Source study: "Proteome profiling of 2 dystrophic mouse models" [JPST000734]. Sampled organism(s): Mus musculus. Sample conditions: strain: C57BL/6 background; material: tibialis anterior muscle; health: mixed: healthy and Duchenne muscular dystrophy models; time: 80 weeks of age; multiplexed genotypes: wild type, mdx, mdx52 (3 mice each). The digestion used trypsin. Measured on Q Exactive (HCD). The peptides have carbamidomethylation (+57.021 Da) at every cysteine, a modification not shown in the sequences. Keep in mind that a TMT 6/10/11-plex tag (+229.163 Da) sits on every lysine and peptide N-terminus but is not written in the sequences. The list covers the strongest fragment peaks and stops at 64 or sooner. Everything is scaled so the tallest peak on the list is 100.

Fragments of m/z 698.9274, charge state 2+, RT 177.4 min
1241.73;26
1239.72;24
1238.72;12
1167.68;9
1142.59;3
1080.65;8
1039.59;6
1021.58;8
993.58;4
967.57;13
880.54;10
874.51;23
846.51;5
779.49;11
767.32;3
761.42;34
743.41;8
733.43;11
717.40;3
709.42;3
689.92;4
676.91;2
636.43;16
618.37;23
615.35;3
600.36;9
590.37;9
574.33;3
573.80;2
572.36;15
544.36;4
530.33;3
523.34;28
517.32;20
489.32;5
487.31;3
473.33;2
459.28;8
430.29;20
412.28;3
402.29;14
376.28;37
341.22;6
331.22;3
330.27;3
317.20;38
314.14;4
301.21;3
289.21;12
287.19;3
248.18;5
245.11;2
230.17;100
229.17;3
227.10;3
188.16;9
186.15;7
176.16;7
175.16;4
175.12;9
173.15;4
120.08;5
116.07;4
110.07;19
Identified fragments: 376.28 (y1), 523.34 (y2), 636.43 (y3), 779.49 (y4), 880.54 (y5), 967.57 (y6), 1080.65 (y7), 317.20 (b1), 430.29 (b2), 517.32 (b3), 618.37 (b4), 761.42 (b5), 874.51 (b6), 1021.58 (b7), 412.28 (b2-H2O), 600.36 (b4-H2O), 743.41 (b5-H2O), 289.21 (a1), 402.29 (a2), 489.32 (a3), 590.37 (a4), 733.43 (a5), 846.51 (a6), 993.58 (a7), 689.92 (prec-H2O(2+)), 227.10 (int TE(me)-H2O), 245.11 (int TE(me)), 120.08 (imm F), 230.17 (intact tag)
Candidates, best first:
* SLSTE(me)LFK [tentative, 45%]
* SLSTE(me)IFK [tentative, 45%]
These differ only by I and L, which have the same mass.
Precursor neutral mass: 1395.840 Da